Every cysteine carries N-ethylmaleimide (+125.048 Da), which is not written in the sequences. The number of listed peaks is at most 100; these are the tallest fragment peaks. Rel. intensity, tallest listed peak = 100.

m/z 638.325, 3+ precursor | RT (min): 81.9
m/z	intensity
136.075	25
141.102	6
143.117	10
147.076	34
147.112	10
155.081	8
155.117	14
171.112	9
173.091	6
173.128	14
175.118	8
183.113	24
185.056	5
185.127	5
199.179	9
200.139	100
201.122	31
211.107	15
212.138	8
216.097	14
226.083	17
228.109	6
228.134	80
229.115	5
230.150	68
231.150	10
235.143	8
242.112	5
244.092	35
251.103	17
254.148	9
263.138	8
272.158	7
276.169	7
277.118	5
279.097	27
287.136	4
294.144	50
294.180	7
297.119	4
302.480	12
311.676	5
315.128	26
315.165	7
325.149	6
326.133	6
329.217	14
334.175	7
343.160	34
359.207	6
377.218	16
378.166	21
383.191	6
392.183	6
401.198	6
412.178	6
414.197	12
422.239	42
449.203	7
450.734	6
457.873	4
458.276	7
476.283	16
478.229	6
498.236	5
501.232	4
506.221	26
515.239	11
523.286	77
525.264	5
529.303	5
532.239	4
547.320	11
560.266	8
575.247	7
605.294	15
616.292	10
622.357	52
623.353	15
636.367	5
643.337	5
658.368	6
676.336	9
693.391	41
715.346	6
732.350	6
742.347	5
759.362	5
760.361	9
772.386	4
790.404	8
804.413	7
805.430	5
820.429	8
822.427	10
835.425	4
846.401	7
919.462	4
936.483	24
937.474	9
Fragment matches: 147.076 (y1 +Q); 294.144 (y2 +F); 422.239 (y3 +K); 523.286 (y4 +T); 622.357 (y5 +V); 311.676 (y5²⁺); 693.391 (y6 +A); 822.427 (y7 +E); 936.483 (y8 +N); 228.134 (b2 +NL); 343.160 (b3 +D); 506.221 (b4 +Y); 605.294 (b5 +V); 676.336 (b6 +A); 277.118 (y2-NH3); 804.413 (y7-H2O); 919.462 (y8-NH3); 211.107 (b2-NH3); 325.149 (b3-H2O); 326.133 (b3-NH3); 759.362 (b7-H2O); 760.361 (b7-NH3); 846.401 (b8-H2O); 200.139 (a2); 315.165 (a3); 478.229 (a4); 143.117 (internal-VA-CO); 155.081 (internal-AT-H2O); 171.112 (internal-VA); 173.091 (internal-AT); 173.128 (internal-SI-CO); 183.113 (internal-SI-H2O); 201.122 (internal-SI); 212.138 (internal-TK-H2O); 216.097 (internal-NE-CO); 226.083 (internal-NE-H2O); 229.115 (internal-LD); 230.150 (internal-TK); 235.143 (internal-YV-CO); 244.092 (internal-NE); 251.103 (internal-DY-CO); 254.148 (internal-VAT-H2O); 263.138 (internal-YV); 272.158 (internal-VAT); 276.169 (internal-KF); 279.097 (internal-DY); 297.119 (internal-NEA-H2O); 315.128 (internal-NEA); 329.217 (internal-VTK); 334.175 (internal-YVA); 359.207 (internal-TKF-H2O); 377.218 (internal-TKF); 378.166 (internal-DYV); 392.183 (internal-LDY); 414.197 (internal-NEAV); 449.203 (internal-DYVA); 476.283 (internal-VTKF); 136.075 (imm Y)
Proposed sequence: NLDYVATSINEAVTKFQ
Posterior probability: 99%
Mods: none | Theoretical neutral mass: 1911.9578 Da | Cleavages seen: 13 of 16 | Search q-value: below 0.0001 | From protein: Aspartate aminotransferase, cytoplasmic (Got1, P13221) | Position in protein: 397-413 | Observed mass: 1911.953 Da

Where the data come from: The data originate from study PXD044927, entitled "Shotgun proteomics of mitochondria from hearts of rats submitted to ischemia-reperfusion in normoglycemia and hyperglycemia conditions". Species: Rattus norvegicus. Conditions of this sample: material: cardiac mitochondria; treatment: ex vivo ischemia-reperfusion; medium: hyperglycemic Krebs-Henseleit buffer. The peptides result from digestion with trypsin. Instrument for these spectra: Q Exactive HF.